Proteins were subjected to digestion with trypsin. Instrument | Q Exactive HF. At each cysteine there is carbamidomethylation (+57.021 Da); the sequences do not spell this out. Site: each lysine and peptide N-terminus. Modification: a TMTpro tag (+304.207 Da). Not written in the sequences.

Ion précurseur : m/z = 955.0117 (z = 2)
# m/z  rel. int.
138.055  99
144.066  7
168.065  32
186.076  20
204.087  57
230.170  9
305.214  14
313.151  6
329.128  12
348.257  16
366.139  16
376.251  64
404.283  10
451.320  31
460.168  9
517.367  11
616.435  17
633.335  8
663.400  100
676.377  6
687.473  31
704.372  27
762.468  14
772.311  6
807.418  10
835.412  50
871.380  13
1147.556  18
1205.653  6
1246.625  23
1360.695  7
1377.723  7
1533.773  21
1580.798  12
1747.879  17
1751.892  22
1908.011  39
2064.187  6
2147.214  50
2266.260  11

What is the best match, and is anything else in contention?
APCAMPSQVPDK
Assignment confidence: very strong

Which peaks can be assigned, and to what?
451.32 [y1]; 663.40 [y3]; 762.47 [y4]; 1205.65 [y8]; 1533.77 [y11]; 376.25 [b1]; 633.34 [b3]; 704.37 [b4]; 835.41 [b5]; 1147.56 [b8]; 1246.63 [b9]; 348.26 [a1]; 676.38 [a4]; 807.42 [a5]; 313.15 [PSQ internal]; 329.13 [PCA internal]; 460.17 [PCAM internal]; 305.21 [whole tag]

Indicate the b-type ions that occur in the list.
b1, b3, b4, b5, b8 and b9.

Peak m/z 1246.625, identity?
m/z 1246.625 is labelled b9, which refers to the first 9 residues (APCAMPSQV), charge 1+.

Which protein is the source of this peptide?
RCG46046 (Astn1, A6ID38), residues 1099 to 1110.

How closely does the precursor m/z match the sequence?
We calculate m/z 955.0120, so the error is -0.3 ppm.